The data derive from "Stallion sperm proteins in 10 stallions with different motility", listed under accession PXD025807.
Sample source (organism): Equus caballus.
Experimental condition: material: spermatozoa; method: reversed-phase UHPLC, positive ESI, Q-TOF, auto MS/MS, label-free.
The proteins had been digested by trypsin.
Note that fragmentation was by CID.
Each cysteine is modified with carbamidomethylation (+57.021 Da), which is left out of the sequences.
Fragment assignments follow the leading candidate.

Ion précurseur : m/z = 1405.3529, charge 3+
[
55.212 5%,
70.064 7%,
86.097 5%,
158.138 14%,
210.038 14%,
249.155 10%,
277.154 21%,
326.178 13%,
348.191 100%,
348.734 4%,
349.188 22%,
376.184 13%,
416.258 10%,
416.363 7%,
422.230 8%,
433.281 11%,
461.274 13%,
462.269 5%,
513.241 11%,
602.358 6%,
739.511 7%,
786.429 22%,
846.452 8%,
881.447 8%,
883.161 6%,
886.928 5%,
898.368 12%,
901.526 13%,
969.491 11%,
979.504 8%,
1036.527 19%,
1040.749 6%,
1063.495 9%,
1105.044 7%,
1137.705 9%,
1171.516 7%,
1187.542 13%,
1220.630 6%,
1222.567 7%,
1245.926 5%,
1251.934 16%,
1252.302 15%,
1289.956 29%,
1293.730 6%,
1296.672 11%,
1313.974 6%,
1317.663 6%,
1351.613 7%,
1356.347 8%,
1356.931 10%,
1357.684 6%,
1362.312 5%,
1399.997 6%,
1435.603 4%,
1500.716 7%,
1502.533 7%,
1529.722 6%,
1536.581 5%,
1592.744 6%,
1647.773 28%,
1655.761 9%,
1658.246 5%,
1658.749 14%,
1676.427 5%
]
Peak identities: 1036.527: y9, 1296.672: y11, 1592.744: y28++, 1658.246: y29++, 277.154: b2, 348.191: b3, 461.274: b4, 786.429: b7, 249.155: a2, 433.281: a4, 376.184: internal LFD, 513.241: internal LFDH, 70.064: imm. P, 86.097: imm. L/I, 1658.749: y29++ M+1
Call: IYAIPVEIMQGTGEELFDHIVSCISDFLDYMGIKGPR
P(correct): 0.60
Other contenders: -
Measured neutral mass: 4213.037 Da